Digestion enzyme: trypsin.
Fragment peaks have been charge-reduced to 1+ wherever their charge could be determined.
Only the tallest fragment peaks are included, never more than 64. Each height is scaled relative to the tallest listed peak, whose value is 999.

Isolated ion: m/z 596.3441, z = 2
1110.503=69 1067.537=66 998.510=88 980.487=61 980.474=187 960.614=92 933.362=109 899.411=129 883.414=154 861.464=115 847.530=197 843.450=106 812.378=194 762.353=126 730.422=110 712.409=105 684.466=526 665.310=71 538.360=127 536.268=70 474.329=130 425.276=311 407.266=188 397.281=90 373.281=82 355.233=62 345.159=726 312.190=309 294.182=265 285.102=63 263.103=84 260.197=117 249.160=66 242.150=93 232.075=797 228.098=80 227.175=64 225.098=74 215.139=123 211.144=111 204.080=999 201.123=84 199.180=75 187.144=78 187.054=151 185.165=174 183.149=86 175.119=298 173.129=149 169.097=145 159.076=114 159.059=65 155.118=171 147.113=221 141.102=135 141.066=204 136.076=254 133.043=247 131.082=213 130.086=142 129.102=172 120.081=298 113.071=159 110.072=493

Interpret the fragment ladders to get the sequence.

The precursor appears at m/z 596.3441 with charge 2+; its neutral mass is 1190.674 Da.

Start at 19.018 (water plus a proton) and follow the y series from the C-terminus:
y1 147.113: +128.095 = K
y2 260.197: +113.084 = L/I
y3 373.281: +113.084 = L/I
y4 474.329: +101.048 = T
y6 684.466: +210.137 = a mass that would fit L/I + P
y7 847.530: +163.064 = Y
y8 960.614: +113.084 = L/I
From the final y ion to the whole peptide (MH+): 231.07 = a mass that would fit A + C(+57.02)

Stepping through the b ions from the N-terminus, beginning from a proton (1.007):
b2 232.075: +231.068 = a mass that would fit A + C(+57.02)
b3 345.159: +113.084 = L/I

From these steps alone: <231.068>LY<210.137>TLLK. L = Leu or Ile.

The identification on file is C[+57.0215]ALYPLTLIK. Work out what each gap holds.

231.068 Da is C[+57.0215]A, whose residues add up to 231.068.
210.137 Da is PL, whose residues add up to 210.137.
The peptide's calculated mass is 1190.673 Da.

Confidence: 99%
Matched peaks:
204.080: a2
232.075: b2
345.159: b3
684.466: y6
425.276: internal-PLTL
312.190: internal-PLT
294.182: internal-PLT-18
136.076: immonium Y
133.043: a1
147.113: y1
847.530: y7
129.102: y1-18
130.086: y1-17
474.329: y4
538.360: internal-PLTLI
260.197: y2
960.614: y8
373.281: y3